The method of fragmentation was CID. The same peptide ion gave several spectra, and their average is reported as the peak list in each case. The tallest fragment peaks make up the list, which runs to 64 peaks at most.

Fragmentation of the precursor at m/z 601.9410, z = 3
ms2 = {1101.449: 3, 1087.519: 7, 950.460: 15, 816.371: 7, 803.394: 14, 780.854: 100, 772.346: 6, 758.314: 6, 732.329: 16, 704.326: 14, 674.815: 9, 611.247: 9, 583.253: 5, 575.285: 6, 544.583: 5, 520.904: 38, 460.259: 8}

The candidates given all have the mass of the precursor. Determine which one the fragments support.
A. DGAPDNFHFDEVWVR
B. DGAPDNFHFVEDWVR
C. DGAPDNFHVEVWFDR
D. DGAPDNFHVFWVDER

B, peptide DGAPDNFHFVEDWVR.

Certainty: 99%
Ions assigned:
- 460.259: y3
- 520.904: y12^3
- 544.583: y13^3
- 575.285: y4
- 611.247: int PDNFH
- 674.815: y10^2
- 704.326: y5
- 732.329: y11^2
- 758.314: int PDNFHF
- 772.346: y12-NH3^2
- 780.854: y12^2
- 803.394: y6
- 816.371: y13^2
- 950.460: y7
- 1087.519: y8